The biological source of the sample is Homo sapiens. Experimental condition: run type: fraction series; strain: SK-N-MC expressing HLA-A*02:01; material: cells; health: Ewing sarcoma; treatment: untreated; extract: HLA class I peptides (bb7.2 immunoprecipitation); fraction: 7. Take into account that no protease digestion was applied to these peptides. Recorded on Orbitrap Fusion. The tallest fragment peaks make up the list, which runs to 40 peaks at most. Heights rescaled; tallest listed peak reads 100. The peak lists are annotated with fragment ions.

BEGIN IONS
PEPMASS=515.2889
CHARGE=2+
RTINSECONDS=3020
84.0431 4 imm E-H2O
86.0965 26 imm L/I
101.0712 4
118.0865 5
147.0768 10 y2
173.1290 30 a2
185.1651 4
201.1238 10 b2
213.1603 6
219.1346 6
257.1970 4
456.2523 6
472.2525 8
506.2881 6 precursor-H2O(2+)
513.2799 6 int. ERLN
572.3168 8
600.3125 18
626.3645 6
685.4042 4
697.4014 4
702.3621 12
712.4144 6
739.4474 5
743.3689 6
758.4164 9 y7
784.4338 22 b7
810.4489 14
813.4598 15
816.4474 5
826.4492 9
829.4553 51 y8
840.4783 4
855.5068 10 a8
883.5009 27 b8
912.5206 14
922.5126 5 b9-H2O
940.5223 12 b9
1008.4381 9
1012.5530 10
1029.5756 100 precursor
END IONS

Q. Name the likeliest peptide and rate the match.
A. SLAERLNVGA [very high, 99%]

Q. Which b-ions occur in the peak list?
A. b2, b7, b8 and b9.

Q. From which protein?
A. Cyclin-F (CCNF, P41002), residues 136 to 145.

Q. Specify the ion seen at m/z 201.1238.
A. At m/z 201.1238 the ion is b2, which denotes the first 2 residues (SL), charge 1+.